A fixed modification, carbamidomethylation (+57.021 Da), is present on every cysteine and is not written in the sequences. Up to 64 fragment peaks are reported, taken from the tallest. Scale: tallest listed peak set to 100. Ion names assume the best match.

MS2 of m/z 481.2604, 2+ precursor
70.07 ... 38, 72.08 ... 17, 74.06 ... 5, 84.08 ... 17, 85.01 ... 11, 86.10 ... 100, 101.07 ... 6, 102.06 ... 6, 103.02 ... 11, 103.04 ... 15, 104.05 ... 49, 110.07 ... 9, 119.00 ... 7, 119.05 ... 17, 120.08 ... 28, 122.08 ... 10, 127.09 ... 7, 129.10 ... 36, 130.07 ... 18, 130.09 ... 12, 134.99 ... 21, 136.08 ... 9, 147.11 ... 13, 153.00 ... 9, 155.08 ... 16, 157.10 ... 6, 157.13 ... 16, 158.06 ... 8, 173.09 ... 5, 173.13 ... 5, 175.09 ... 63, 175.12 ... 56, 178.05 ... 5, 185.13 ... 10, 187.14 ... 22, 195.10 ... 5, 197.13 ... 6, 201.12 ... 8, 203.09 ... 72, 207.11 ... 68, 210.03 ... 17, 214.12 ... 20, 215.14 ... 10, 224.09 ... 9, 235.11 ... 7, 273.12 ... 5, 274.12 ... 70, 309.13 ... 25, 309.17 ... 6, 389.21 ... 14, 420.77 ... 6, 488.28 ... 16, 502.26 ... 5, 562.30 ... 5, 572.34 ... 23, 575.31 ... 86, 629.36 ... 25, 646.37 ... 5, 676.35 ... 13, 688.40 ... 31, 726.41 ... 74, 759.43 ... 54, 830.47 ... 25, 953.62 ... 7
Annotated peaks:
  175.12 y1
  389.21 y3
  488.28 y4
  575.31 y5
  688.40 y6
  759.43 y7
  830.47 y8
  203.09 b2
  274.12 b3
  273.12 y2-NH3
  175.09 a2
  157.13 int(AL-CO)
  173.13 int(LS-CO)
  185.13 int(AL)
  201.12 int(LS)
  72.08 imm(V)
  86.10 imm(L/I)
  104.05 imm(M)
Best hit: MAALSVVDR
Confidence: 99%
PTMs: none; Molecular formula: C40H72N12O13S; Theoretical neutral mass: 960.5063 Da; Share of listed intensity explained: 50%; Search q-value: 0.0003; Source protein: [NU+] prion formation protein 1 (NEW1, Q08972); Protein positions: 285-293; Species: Saccharomyces cerevisiae; Observed mass: 960.506 Da; Residues the ladder does not order: V7-D8

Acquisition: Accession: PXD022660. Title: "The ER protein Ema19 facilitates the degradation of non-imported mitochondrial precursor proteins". Species in the dataset: Chlamydomonas reinhardtii and Saccharomyces cerevisiae. Experimental condition: material: cell lysate; medium: full medium with 2% glucose; extract: GFP-Trap co-immunoprecipitation, on-bead tryptic digest. Digestion was done with trypsin. Acquisition instrument: Q Exactive HF. The peak lists were processed by MaxQuant, which moves fragments of known charge to their 1+ m/z.